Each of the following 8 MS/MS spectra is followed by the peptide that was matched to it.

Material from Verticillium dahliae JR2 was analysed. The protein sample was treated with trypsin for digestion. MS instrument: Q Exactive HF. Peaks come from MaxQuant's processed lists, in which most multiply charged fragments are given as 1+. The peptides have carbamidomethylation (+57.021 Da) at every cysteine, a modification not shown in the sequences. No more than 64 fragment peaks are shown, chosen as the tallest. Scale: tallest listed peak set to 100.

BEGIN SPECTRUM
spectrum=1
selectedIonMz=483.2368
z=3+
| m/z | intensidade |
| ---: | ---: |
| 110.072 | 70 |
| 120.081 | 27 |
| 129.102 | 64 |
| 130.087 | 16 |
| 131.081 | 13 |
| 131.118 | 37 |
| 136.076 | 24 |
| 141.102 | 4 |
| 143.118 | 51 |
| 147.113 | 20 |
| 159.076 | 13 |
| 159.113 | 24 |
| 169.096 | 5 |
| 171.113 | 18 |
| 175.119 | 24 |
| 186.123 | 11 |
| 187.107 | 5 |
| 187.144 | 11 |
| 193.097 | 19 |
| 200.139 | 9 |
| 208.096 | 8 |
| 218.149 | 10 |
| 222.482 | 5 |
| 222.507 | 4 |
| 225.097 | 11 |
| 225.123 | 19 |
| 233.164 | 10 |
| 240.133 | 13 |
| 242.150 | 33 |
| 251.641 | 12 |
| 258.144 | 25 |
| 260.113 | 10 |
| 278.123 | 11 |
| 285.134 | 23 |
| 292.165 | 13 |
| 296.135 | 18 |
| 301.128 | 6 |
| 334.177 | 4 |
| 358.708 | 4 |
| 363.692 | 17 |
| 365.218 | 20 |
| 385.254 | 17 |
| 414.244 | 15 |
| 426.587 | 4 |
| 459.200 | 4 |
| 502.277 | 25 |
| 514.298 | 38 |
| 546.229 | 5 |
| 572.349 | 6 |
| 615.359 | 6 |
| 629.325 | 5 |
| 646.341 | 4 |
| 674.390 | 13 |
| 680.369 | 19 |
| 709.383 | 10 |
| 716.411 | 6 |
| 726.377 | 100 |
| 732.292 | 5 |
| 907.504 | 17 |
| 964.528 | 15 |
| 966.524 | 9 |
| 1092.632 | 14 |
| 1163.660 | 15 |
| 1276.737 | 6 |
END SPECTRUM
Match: ASHYSADTLHFAK - firm
Mass error: -0.4 ppm
Fragment ions: 147.113 [y1]; 218.149 [y2]; 365.218 [y3]; 502.277 [y4]; 251.641 [y4++]; 615.359 [y5]; 716.411 [y6]; 358.708 [y6++]; 159.076 [b2]; 296.135 [b3]; 459.200 [b4]; 546.229 [b5]; 732.292 [b7]; 129.102 [y1-H2O]; 130.087 [y1-NH3]; 200.139 [y2-H2O]; 278.123 [b3-H2O]; 131.081 [a2]; 110.072 [imm. H]; 120.081 [imm. F]; 136.076 [imm. Y]

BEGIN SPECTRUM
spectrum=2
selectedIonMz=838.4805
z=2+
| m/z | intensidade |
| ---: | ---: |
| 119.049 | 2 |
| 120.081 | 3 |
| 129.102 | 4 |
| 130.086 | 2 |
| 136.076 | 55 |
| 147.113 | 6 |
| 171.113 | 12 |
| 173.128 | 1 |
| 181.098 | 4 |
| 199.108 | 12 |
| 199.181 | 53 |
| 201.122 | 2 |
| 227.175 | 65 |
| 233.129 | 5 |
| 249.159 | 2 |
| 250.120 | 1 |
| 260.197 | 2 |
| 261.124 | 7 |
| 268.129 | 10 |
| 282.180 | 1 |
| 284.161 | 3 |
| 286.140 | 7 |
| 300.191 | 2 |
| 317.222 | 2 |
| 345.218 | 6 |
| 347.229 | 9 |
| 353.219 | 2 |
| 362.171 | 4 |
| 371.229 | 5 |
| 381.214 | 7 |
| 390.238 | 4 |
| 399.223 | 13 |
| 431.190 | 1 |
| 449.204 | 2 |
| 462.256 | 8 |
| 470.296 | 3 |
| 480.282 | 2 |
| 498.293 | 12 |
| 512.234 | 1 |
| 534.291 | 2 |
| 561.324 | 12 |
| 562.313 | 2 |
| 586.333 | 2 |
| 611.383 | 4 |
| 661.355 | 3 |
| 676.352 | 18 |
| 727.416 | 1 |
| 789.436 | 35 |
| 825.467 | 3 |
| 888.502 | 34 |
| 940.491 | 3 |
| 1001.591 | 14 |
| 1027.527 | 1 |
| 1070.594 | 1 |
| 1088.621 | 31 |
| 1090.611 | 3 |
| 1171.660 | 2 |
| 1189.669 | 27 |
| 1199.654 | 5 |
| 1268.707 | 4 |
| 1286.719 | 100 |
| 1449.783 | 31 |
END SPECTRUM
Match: LLYPTSLVLDVDSLK - firm
Mass error: +1.2 ppm; From protein: D-isomer specific 2-hydroxyacid dehydrogenase NAD-binding domain-containing protein (BJF96_g5813, A0A2J8D4G8)
Fragment ions: 147.113 [y1]; 260.197 [y2]; 347.229 [y3]; 462.256 [y4]; 561.324 [y5]; 676.352 [y6]; 789.436 [y7]; 888.502 [y8]; 1001.591 [y9]; 1088.621 [y10]; 1189.669 [y11]; 1286.719 [y12]; 1449.783 [y13]; 227.175 [b2]; 390.238 [b3]; 129.102 [y1-H2O]; 130.086 [y1-NH3]; 1171.660 [y11-H2O]; 586.333 [y11-H2O++]; 1268.707 [y12-H2O]; 199.181 [a2]; 171.113 [int PT-CO]; 173.128 [int SL-CO]; 181.098 [int PT-H2O]; 199.108 [int PT]; 201.122 [int SL]; 233.129 [int YP-CO]; 261.124 [int YP]; 268.129 [int PTS-H2O]; 282.180 [int SLV-H2O]; 286.140 [int PTS]; 300.191 [int SLV]; 362.171 [int YPT]; 399.223 [int PTSL]; 449.204 [int YPTS]; 498.293 [int PTSLV]; 136.076 [imm. Y]

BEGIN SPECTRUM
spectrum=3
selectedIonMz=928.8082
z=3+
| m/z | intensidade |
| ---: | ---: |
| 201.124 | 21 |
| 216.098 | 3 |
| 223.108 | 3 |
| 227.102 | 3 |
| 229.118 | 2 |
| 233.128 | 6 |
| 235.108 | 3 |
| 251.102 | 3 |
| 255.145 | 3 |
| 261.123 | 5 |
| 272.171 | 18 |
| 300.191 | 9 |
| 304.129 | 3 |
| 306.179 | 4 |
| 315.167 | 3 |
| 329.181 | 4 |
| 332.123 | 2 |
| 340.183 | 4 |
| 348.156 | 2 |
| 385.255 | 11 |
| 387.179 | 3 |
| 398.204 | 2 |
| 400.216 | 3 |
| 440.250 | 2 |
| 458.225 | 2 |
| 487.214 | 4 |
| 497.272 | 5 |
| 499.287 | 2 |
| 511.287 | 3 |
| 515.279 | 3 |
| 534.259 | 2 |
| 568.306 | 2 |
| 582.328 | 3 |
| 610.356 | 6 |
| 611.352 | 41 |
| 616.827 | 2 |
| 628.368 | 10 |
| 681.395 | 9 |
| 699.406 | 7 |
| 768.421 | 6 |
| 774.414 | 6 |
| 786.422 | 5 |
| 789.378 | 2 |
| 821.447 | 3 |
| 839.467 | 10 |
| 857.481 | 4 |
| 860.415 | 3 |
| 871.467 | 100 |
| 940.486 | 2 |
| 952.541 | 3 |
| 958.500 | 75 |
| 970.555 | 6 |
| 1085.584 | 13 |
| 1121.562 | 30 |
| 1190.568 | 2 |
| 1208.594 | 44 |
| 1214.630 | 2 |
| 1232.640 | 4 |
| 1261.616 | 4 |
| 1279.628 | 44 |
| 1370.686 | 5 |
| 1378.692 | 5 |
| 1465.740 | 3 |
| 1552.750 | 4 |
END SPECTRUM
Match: TVVSQLASALDFSSVASYSPYPELPR - firm
Mass error: +0.4 ppm
Fragment ions: 272.171 [y2]; 385.255 [y3]; 611.352 [y5]; 306.179 [y5++]; 774.414 [y6]; 871.467 [y7]; 958.500 [y8]; 1121.562 [y9]; 1208.594 [y10]; 1279.628 [y11]; 1378.692 [y12]; 1465.740 [y13]; 1552.750 [y14]; 201.124 [b2]; 300.191 [b3]; 515.279 [b5]; 628.368 [b6]; 699.406 [b7]; 857.481 [b9]; 970.555 [b10]; 1085.584 [b11]; 1232.640 [b12]; 255.145 [y2-NH3]; 940.486 [y8-H2O]; 1261.616 [y11-H2O]; 497.272 [b5-H2O]; 610.356 [b6-H2O]; 681.395 [b7-H2O]; 768.421 [b8-H2O]; 839.467 [b9-H2O]; 952.541 [b10-H2O]; 1214.630 [b12-H2O]; 216.098 [int SQ]; 223.108 [int SY-CO]; 227.102 [int PE]; 229.118 [int LD]; 233.128 [int PY-CO]; 235.108 [int FS]; 251.102 [int SY]; 261.123 [int PY]; 315.167 [int VSQ]; 329.181 [int SQL]; 348.156 [int YSP]; 400.216 [int SQLA]

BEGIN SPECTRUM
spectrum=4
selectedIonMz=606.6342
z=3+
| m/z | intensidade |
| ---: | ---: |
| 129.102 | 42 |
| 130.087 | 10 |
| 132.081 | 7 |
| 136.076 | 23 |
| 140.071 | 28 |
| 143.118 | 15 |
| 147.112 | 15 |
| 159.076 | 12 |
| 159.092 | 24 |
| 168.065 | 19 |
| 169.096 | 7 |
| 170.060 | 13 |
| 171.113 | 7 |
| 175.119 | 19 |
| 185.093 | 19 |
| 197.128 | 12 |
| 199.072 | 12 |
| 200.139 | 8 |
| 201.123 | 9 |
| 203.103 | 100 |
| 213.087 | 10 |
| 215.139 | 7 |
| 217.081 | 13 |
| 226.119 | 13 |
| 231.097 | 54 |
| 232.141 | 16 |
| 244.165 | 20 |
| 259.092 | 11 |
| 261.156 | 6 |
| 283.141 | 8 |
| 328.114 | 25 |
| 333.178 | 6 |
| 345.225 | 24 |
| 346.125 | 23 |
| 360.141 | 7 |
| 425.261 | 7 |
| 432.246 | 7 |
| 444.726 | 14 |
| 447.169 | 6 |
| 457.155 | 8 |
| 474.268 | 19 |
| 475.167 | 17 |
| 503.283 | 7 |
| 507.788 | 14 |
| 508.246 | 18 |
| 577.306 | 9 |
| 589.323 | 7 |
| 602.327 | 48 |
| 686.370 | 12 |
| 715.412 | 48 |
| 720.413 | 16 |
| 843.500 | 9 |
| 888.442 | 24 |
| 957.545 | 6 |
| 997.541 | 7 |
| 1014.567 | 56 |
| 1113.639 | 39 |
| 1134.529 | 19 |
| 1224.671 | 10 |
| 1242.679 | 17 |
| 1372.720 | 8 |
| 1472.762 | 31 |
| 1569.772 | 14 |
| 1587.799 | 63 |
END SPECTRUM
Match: TEDTEEVGNKLQEIGR - firm
Mass error: +0.3 ppm
Fragment ions: 175.119 [y1]; 232.141 [y2]; 345.225 [y3]; 474.268 [y4]; 602.327 [y5]; 715.412 [y6]; 843.500 [y7]; 957.545 [y8]; 1014.567 [y9]; 507.788 [y9++]; 1113.639 [y10]; 1242.679 [y11]; 686.370 [y12++]; 1472.762 [y13]; 1587.799 [y14]; 231.097 [b2]; 346.125 [b3]; 447.169 [b4]; 997.541 [y9-NH3]; 1224.671 [y11-H2O]; 1569.772 [y14-H2O]; 213.087 [b2-H2O]; 328.114 [b3-H2O]; 203.103 [a2]; 143.118 [int IG-CO]; 171.113 [int IG]; 199.072 [int DT-H2O]; 217.081 [int DT]; 259.092 [int EE]; 360.141 [int TEE]; 475.167 [int EDTE]

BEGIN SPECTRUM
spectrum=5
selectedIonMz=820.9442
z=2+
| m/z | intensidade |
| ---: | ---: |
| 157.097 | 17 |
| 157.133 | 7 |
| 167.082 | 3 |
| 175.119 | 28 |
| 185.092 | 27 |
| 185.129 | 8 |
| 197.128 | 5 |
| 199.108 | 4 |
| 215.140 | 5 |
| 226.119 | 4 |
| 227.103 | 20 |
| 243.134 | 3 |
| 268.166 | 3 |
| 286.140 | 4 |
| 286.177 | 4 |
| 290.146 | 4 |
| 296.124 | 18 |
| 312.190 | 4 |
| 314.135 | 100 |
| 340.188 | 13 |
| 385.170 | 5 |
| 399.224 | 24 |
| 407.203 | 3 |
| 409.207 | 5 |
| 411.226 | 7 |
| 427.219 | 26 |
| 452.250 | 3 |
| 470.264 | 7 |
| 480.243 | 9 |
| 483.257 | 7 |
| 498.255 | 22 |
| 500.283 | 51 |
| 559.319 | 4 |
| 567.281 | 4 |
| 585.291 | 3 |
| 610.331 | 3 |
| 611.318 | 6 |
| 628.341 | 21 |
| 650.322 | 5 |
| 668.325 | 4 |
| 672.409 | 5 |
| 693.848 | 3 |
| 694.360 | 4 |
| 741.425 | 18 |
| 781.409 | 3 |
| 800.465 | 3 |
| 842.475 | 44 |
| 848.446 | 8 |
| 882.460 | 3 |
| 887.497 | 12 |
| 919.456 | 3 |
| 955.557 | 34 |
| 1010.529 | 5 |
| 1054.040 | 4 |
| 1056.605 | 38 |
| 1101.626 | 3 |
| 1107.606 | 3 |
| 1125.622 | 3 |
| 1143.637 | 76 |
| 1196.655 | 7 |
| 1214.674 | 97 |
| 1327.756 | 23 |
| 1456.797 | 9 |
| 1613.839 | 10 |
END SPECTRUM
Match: SPEIASTLTLQPIDR - firm
Mass error: -2.6 ppm
Fragment ions: 175.119 [y1]; 290.146 [y2]; 500.283 [y4]; 628.341 [y5]; 741.425 [y6]; 842.475 [y7]; 955.557 [y8]; 1056.605 [y9]; 1143.637 [y10]; 1214.674 [y11]; 1327.756 [y12]; 1456.797 [y13]; 185.092 [b2]; 314.135 [b3]; 427.219 [b4]; 498.255 [b5]; 585.291 [b6]; 483.257 [y4-NH3]; 610.331 [y5-H2O]; 611.318 [y5-NH3]; 1125.622 [y10-H2O]; 1196.655 [y11-H2O]; 167.082 [b2-H2O]; 296.124 [b3-H2O]; 409.207 [b4-H2O]; 480.243 [b5-H2O]; 567.281 [b6-H2O]; 668.325 [b7-H2O]; 781.409 [b8-H2O]; 882.460 [b9-H2O]; 157.097 [a2]; 286.140 [a3]; 399.224 [a4]; 470.264 [a5]; 157.133 [int IA-CO]; 185.129 [int IA]; 197.128 [int TL-H2O]; 199.108 [int PE-CO]; 215.140 [int TL]; 226.119 [int QP]; 227.103 [int PE]; 243.134 [int EI]; 340.188 [int PEI]; 411.226 [int PEIA]

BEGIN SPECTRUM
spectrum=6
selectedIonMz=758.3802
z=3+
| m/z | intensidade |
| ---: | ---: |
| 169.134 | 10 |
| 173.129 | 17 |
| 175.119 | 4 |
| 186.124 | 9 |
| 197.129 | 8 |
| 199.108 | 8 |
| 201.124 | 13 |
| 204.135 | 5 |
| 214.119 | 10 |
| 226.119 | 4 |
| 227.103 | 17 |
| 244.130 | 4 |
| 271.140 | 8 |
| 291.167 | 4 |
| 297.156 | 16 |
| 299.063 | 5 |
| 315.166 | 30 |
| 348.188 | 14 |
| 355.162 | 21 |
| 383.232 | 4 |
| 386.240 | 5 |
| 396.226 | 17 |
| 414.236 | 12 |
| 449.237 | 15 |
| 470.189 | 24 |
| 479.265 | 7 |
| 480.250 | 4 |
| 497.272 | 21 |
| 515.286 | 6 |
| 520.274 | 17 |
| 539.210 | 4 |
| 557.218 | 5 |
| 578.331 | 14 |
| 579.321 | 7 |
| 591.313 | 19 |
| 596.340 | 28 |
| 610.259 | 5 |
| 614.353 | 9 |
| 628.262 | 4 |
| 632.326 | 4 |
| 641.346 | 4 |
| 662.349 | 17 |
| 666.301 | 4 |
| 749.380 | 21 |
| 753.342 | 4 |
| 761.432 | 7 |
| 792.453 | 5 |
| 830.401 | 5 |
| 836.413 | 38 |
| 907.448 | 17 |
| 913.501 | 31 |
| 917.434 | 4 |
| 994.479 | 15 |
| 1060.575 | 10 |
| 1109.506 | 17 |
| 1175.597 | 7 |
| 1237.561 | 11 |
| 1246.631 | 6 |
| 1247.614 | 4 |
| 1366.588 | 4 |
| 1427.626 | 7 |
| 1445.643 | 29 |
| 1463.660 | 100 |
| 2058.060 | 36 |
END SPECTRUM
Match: TVNVTVPVPEQDSASSAAATGSGK - firm
Mass error: +0.2 ppm
Fragment ions: 204.135 [y2]; 291.167 [y3]; 348.188 [y4]; 449.237 [y5]; 520.274 [y6]; 591.313 [y7]; 662.349 [y8]; 749.380 [y9]; 836.413 [y10]; 907.448 [y11]; 994.479 [y12]; 1109.506 [y13]; 1237.561 [y14]; 1463.660 [y16]; 830.401 [y18++]; 201.124 [b2]; 315.166 [b3]; 414.236 [b4]; 515.286 [b5]; 614.353 [b6]; 186.124 [y2-H2O]; 1445.643 [y16-H2O]; 297.156 [b3-H2O]; 396.226 [b4-H2O]; 497.272 [b5-H2O]; 596.340 [b6-H2O]; 792.453 [b8-H2O]; 173.129 [a2]; 386.240 [a4]; 169.134 [int VP-CO]; 197.129 [int VP]; 199.108 [int PE-CO]; 214.119 [int VN]; 226.119 [int AAT-H2O]; 227.103 [int PE]; 244.130 [int AAT]; 355.162 [int PEQ]; 470.189 [int PEQD]; 557.218 [int PEQDS]; 628.262 [int PEQDSA]

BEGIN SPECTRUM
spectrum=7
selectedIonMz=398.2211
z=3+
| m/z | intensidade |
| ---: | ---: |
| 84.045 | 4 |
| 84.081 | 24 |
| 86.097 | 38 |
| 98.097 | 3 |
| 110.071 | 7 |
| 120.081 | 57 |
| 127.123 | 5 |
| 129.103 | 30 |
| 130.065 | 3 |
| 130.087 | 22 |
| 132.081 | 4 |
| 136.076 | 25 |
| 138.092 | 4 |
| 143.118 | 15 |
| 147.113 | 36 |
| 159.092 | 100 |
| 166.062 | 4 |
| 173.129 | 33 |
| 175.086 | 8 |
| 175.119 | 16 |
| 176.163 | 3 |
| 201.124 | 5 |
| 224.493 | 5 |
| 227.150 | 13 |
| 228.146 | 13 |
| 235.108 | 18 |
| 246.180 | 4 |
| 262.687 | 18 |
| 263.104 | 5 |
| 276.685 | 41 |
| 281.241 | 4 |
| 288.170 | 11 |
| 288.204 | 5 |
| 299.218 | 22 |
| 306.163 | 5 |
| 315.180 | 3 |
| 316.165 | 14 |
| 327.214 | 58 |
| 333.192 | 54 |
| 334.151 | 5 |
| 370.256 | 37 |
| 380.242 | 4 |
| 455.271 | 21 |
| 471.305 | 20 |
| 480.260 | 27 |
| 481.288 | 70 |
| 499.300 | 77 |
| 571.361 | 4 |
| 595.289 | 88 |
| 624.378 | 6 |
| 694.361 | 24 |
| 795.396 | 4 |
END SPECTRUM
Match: RAVATVDFWK - firm
Mass error: +1.2 ppm; From protein: Transketolase (BJF96_g2608, A0A2J8FS45)
Fragment ions: 147.113 [y1]; 333.192 [y2]; 480.260 [y3]; 595.289 [y4]; 694.361 [y5]; 795.396 [y6]; 228.146 [b2]; 327.214 [b3]; 499.300 [b5]; 129.103 [y1-H2O]; 130.087 [y1-NH3]; 315.180 [y2-H2O]; 316.165 [y2-NH3]; 380.242 [b4-H2O]; 481.288 [b5-H2O]; 299.218 [a3]; 471.305 [a5]; 173.129 [int TV-CO]; 201.124 [int TV]; 235.108 [int DF-CO]; 263.104 [int DF]; 84.081 [imm. K-NH3]; 120.081 [imm. F]; 159.092 [imm. W]

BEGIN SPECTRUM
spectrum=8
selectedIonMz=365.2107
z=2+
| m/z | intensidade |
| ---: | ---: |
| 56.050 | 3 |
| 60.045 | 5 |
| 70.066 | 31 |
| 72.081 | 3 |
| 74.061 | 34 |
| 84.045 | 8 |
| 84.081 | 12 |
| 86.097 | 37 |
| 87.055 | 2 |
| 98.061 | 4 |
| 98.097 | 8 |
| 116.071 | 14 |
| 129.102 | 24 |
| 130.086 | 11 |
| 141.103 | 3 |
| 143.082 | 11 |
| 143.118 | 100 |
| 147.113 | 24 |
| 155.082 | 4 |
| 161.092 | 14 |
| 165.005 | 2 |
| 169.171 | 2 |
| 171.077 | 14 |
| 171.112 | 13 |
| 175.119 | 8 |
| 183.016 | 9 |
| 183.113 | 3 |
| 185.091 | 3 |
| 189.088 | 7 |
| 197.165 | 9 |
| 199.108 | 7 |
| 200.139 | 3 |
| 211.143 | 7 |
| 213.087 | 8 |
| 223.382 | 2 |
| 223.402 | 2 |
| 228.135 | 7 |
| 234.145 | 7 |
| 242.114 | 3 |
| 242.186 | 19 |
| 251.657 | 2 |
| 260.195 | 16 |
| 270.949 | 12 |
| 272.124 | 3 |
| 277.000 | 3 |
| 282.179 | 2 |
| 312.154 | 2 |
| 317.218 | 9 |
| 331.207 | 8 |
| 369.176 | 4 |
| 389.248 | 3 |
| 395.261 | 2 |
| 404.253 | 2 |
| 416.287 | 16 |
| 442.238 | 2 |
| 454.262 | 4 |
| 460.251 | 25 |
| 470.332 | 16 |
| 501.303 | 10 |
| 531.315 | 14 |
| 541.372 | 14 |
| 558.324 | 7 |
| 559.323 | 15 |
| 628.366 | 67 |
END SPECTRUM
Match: TPDVGLK - firm
Mass error: -0.0 ppm; From protein: STI1 domain-containing protein (BJF96_g9530, A0A2J8DBF0)
Fragment ions: 147.113 [y1]; 260.195 [y2]; 317.218 [y3]; 416.287 [y4]; 531.315 [y5]; 628.366 [y6]; 199.108 [b2]; 129.102 [y1-H2O]; 130.086 [y1-NH3]; 242.186 [y2-H2O]; 74.061 [a1]; 171.112 [a2]; 272.124 [int DVG]; 312.154 [int PDV]; 369.176 [int PDVG]; 70.066 [imm. P]; 72.081 [imm. V]; 84.081 [imm. K-NH3]; 86.097 [imm. L/I]